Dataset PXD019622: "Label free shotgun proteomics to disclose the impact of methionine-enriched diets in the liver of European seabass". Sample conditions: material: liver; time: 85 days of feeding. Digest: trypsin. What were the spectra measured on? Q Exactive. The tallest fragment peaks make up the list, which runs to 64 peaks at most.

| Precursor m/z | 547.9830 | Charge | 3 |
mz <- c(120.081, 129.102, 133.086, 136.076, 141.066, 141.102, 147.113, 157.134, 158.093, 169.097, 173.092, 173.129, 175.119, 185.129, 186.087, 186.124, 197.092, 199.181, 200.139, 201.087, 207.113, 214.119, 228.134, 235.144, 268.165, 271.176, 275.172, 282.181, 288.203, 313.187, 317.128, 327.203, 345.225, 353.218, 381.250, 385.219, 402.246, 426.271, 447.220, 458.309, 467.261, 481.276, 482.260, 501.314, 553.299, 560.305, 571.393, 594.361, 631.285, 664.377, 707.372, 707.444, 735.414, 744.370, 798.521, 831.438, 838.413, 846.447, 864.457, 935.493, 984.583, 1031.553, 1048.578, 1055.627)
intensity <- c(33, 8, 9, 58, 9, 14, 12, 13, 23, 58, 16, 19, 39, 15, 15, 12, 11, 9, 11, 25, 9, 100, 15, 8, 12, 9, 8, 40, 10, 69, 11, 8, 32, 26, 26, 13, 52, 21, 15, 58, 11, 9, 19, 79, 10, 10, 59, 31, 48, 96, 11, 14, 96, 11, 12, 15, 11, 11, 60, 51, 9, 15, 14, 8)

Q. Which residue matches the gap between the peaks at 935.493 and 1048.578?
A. Gap of 113.085 observed, consistent with residue mass 113.084 for leucine or isoleucine (L/I).

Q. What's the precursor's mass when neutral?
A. 1640.927 Da; that is (m/z − 1.00728) times 3.

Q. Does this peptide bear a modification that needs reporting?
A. Modifications to report: none.

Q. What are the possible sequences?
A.
#1 VNVIPALAEAYVNLR	high, 99%

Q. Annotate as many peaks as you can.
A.
136.076 imm Y
141.102 internal PA-CO
158.093 y1-NH3
169.097 internal PA
173.092 internal AE-CO
175.119 y1
186.124 a2
197.092 b2-NH3
200.139 internal NL-CO
201.087 internal AE
214.119 b2
228.134 internal NL
271.176 y2-NH3
282.181 internal IPA
288.203 y2
313.187 b3
327.203 internal NVI
353.218 internal PALA
381.250 internal VIPA
385.219 y3-NH3
402.246 y3
426.271 b4
482.260 internal PALAE
501.314 y4
553.299 internal PALAEA
594.361 b6
664.377 y5
707.444 b7
735.414 y6
846.447 y7-H2O
864.457 y7
935.493 y8
1031.553 y9-NH3
1048.578 y9
Likely interfering peptide: LAGPQLVQMFIGDGAK/3 at m/z 548.97, with y1 147.113, b2 185.129, y3 275.172, y5 447.220, b5 467.261, y6 560.305, y7 707.372, y8 838.413